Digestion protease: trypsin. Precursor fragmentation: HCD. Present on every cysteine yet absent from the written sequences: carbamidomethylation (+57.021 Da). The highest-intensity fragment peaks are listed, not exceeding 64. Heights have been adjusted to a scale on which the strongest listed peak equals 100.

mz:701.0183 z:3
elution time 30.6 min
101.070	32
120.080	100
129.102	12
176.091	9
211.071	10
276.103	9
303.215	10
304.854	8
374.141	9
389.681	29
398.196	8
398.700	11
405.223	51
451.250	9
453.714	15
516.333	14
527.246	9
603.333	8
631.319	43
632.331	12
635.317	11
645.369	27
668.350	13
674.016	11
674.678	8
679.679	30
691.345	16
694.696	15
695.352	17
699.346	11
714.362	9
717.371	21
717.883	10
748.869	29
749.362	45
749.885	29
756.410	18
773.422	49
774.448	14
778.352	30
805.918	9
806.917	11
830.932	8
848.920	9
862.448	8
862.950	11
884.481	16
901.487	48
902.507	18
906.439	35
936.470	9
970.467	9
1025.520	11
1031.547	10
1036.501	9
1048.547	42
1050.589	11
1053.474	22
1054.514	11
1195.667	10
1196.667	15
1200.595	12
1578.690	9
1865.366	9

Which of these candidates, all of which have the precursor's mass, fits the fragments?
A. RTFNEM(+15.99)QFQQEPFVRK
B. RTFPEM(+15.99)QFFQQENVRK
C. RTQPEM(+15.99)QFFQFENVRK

B, peptide RTFPEM(+15.99)QFFQQENVRK. Matched b and y ions: 4 for A, 15 for B and 3 for C.

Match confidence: high, 99%
Identified fragments: 101.070 imm. Q, 120.080 imm. F, 129.102 y1-H2O, 276.103 int M(+15.99)Q, 303.215 y2, 374.141 int PEM(+15.99), 389.681 b6++, 405.223 b3, 451.250 y7++, 453.714 b7++, 516.333 y4, 527.246 b8++, 631.319 b5, 645.369 y5, 679.679 prec-CH4SO+++, 695.352 prec-NH3+++, 714.362 b6-CH4SO, 756.410 y6-NH3, 773.422 y6, 778.352 b6, 848.920 y13++, 901.487 y7, 1031.547 y8-NH3, 1048.547 y8, 1053.474 b8